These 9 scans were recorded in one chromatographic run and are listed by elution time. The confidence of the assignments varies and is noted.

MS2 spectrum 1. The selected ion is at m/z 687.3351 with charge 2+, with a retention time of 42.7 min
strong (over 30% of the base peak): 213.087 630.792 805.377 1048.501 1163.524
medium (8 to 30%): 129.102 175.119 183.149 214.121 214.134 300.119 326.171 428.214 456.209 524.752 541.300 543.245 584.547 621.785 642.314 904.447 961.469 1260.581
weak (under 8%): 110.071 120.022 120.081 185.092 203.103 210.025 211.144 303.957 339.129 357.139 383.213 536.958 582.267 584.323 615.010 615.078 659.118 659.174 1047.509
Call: LPDSGVYVC(+57.02)HAR - very strong
Modifications: carbamidomethylation on C9
Bonds covered: 10 of 11
Stretches of unproven order: H10-A11
Marked peaks: 630.79 is y11^2+, 805.38 is y6, 1163.52 is y10, 1048.50 is y9, 213.09 is int PD, 961.47 is y8, 543.25 is y4, 183.15 is a2, 642.31 is y5, 175.12 is y1, 456.21 is int PDSGV, 326.17 is b3, 904.45 is y7, 300.12 is int PDS, 621.79 is y11-H2O^2+, 524.75 is y9^2+, 1260.58 is y11, 211.14 is b2, 357.14 is int PDSG, 582.27 is y10^2+, 185.09 is int PD-CO, 110.07 is H immonium, 383.21 is y3

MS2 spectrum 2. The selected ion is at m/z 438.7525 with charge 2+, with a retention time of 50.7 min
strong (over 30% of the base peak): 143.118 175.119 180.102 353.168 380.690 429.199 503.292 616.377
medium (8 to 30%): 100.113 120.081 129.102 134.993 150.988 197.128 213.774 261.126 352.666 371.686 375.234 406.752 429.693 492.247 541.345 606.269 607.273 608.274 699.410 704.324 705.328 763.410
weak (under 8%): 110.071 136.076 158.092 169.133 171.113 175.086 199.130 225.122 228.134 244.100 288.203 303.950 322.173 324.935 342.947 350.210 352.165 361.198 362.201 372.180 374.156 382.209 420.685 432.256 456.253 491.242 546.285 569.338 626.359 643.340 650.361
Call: LM(+15.99)LQSLR - very strong
Modifications: oxidation on M2
Bonds covered: 6 of 6
Stretches of unproven order: none
Marked peaks: 616.38 is y5, 503.29 is y4, 175.12 is y1, 261.13 is b2, 197.13 is b2-CH4SO, 699.41 is y6-CH4SO, 406.75 is prec-CH4SO^2+, 763.41 is y6, 375.23 is y3, 350.21 is y6-CH4SO^2+, 158.09 is y1-NH3, 288.20 is y2, 382.21 is y6^2+

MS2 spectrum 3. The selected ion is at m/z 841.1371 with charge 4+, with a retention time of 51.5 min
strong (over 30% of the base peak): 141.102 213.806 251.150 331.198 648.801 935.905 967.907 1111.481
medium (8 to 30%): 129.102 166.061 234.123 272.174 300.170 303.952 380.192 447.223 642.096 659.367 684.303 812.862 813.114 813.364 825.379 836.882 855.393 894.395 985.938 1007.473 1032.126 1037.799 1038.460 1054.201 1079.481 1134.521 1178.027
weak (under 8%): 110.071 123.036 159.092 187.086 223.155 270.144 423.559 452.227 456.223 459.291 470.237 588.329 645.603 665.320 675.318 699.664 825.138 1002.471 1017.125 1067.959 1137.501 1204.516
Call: LHEDGIDNLSEDGKEGVSVTEDESM(+15.99)AEKPSK - very strong
Modifications: oxidation on M25
Bonds covered: 16 of 30
Stretches of unproven order: D4-I6, D7-N8, E11-D12, G13-G16, V17-V19, T20-E21, D22-E23, S24-M25, P29-K31
Marked peaks: 251.15 is b2, 331.20 is y3, 813.36 is y30^4+ 2nd isotope, 894.40 is b8, 836.88 is prec-NH3^4+, 813.11 is y30^4+ isotope, 1178.03 is y22^2+, 380.19 is b3, 659.37 is y6, 129.10 is y1-H2O, 447.22 is y8^2+, 812.86 is y30^4+, 684.30 is y12^2+, 1134.52 is y21^2+, 1007.47 is b9, 1037.80 is y29^3+, 855.39 is b16^2+, 825.14 is prec-CH4SO^4+, 223.16 is a2, 459.29 is y4, 588.33 is y5, 1137.50 is y10, 110.07 is H immonium, 675.32 is y19^3+, 665.32 is b6

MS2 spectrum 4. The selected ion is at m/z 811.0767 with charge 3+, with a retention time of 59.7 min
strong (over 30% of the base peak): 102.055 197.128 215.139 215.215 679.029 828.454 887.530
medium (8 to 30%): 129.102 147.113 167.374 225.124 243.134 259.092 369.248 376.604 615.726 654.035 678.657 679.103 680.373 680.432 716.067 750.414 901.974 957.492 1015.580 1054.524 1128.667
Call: ELEEQM(+15.99)GVNEQLQGQLNSLKK - strong
Modifications: oxidation on M6
Bonds covered: 8 of 20
Stretches of unproven order: E1-L2, E3-Q5, G7-V8, N9-Q11, G14-K20
Marked peaks: 215.14 is a2, 102.06 is a1, 828.45 is y15^2+, 887.53 is y8, 259.09 is int EE, 1128.67 is y10, 129.10 is y1-H2O, 750.41 is y13^2+, 147.11 is y1, 225.12 is b2-H2O, 957.49 is y17-NH3^2+, 1015.58 is y9, 901.97 is y16^2+, 243.13 is b2

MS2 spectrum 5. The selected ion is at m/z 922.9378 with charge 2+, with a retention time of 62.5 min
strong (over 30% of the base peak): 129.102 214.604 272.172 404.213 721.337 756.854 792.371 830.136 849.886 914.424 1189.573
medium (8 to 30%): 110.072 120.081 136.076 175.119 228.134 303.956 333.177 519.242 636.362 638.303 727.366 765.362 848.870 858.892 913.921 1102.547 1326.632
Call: RGFGFVYFQSHDAADK - strong
Modifications: none
Bonds covered: 7 of 15
Stretches of unproven order: R1-Q9
Marked peaks: 849.89 is b15^2+, 721.34 is b12^2+, 914.42 is prec-NH3^2+, 404.21 is y4, 756.85 is b13^2+, 129.10 is y1-H2O, 792.37 is b14^2+, 1189.57 is b10, 519.24 is y5, 110.07 is H immonium, 120.08 is F immonium, 1102.55 is b9, 136.08 is Y immonium, 1326.63 is b11, 333.18 is y3

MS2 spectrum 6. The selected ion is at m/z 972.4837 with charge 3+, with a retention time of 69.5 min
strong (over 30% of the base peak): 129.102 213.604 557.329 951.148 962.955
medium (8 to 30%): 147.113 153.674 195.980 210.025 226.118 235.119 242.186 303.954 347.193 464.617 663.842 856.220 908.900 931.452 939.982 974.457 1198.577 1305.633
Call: LKGGTNAEMAPQIDYTM(+15.99)M(+15.99)VFKPIAEK - weak / LKGGTNAEM(+15.99)APQIDYTMM(+15.99)VFKPIAEK - very weak / LKGGTNAEM(+15.99)APQIDYTM(+15.99)MVFKPIAEK - very weak
Marked peaks, taking the likeliest candidate: 129.10 is y1-H2O, 951.15 is prec-CH4SO^3+, 557.33 is y5, 242.19 is b2, 663.84 is y11^2+, 147.11 is y1, 347.19 is y3, 1198.58 is b12

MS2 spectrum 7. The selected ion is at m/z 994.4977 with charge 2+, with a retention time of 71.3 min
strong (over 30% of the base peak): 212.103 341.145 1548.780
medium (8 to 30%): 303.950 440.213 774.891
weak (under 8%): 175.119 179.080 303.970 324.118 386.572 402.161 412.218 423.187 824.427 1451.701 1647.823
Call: NPEVPFESSAYHISALAR - strong
Modifications: none
Bonds covered: 4 of 17
Stretches of unproven order: N1-P2, P5-A17
Marked peaks: 1548.78 is y14, 341.15 is b3, 212.10 is b2, 774.89 is y14^2+, 440.21 is b4, 324.12 is b3-NH3, 423.19 is b4-NH3, 824.43 is y15^2+, 412.22 is a4, 175.12 is y1

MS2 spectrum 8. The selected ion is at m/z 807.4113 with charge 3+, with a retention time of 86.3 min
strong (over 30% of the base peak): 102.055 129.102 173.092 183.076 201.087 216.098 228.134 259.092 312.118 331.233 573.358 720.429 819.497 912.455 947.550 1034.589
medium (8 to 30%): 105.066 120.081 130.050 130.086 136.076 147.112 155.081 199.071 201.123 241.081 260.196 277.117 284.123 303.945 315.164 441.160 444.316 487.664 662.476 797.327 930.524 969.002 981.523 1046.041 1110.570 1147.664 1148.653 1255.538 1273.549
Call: EAEEENLNKSEISQVFEIALK - very strong
Modifications: none
Bonds covered: 13 of 20
Stretches of unproven order: E1-A2, E5-E11
Marked peaks: 720.43 is y6, 1034.59 is y9, 819.50 is y7, 102.06 is a1, 129.10 is y1-H2O, 173.09 is a2, 201.09 is b2, 183.08 is b2-H2O, 312.12 is b3-H2O, 947.55 is y8, 259.09 is int EE, 331.23 is y3, 573.36 is y5, 216.10 is int SQ, 228.13 is int NL, 1255.54 is b11-H2O, 241.08 is int EE-H2O, 441.16 is b4-H2O, 120.08 is F immonium, 1147.66 is y10, 1110.57 is y19^2+, 147.11 is y1, 981.52 is y17^2+, 930.52 is y8-NH3, 277.12 is int FE, 1273.55 is b11, 260.20 is y2, 1046.04 is y18^2+, 201.12 is int IS, 797.33 is b7-H2O, 444.32 is y4, 130.09 is y1-NH3, 315.16 is int SQV

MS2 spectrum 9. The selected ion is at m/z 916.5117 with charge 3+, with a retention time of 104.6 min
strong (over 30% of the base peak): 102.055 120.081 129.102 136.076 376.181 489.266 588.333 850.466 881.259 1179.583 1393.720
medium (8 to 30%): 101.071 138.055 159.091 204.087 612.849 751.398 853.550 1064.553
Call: KIVIATNIAETSITIDDVVYVIDGGK - strong
Modifications: none
Bonds covered: 9 of 25
Stretches of unproven order: K1-I8, A9-I13, T14-I15, D17-V18, D23-K26
Marked peaks: 1179.58 is y11, 489.27 is y5, 376.18 is y4, 588.33 is y6, 1393.72 is y13, 850.47 is y8, 136.08 is Y immonium, 102.06 is E immonium, 129.10 is y1-H2O, 1064.55 is y10, 853.55 is b8, 751.40 is y7, 612.85 is b12-NH3^2+

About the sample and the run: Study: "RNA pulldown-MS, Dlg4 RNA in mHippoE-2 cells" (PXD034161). Sample: Mus musculus. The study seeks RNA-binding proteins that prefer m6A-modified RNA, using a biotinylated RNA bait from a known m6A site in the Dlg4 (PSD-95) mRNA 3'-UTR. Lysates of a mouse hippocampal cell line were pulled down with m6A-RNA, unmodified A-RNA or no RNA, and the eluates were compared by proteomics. Sample details: strain: mHippoE-2; material: hippocampal cell line lysate; extract: RNA pulldown, streptavidin-agarose, biotin elution. The digesting enzyme was trypsin. Mass spectrometer used: Q Exactive HF.